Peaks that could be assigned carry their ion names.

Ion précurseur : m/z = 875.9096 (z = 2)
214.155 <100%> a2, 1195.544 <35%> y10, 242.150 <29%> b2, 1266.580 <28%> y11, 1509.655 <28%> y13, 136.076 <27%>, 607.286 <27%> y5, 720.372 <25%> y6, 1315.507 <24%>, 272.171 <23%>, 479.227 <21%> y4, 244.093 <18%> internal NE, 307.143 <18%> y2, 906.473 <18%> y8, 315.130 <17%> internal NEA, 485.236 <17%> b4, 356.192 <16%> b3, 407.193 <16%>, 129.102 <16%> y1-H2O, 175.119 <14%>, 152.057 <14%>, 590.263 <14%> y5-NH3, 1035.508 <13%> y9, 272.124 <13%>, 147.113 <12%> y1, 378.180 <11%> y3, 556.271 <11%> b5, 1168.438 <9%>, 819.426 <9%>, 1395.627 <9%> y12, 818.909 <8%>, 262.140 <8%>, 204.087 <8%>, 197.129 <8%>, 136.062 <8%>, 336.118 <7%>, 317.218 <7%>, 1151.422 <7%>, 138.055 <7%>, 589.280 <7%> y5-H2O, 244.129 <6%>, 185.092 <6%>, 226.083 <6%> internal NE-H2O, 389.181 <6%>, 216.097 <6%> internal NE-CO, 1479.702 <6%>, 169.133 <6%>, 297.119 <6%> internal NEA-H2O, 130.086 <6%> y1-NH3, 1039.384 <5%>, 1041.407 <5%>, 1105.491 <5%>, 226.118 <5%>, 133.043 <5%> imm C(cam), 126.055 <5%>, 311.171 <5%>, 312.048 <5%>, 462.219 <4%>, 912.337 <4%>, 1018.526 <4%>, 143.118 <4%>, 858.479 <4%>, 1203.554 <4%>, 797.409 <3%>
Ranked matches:
* [+57.0215]-ALNEAC[+57.0215]ESVIQTAC[+57.0215]K	70%

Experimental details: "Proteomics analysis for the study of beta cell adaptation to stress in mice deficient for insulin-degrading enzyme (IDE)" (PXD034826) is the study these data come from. The sample originates from Mus musculus. Sample details: strain: NOD; material: pancreatic islets. Proteins were subjected to digestion with trypsin. MS/MS acquired on timsTOF. Note that fragments of known charge are reported as if singly charged.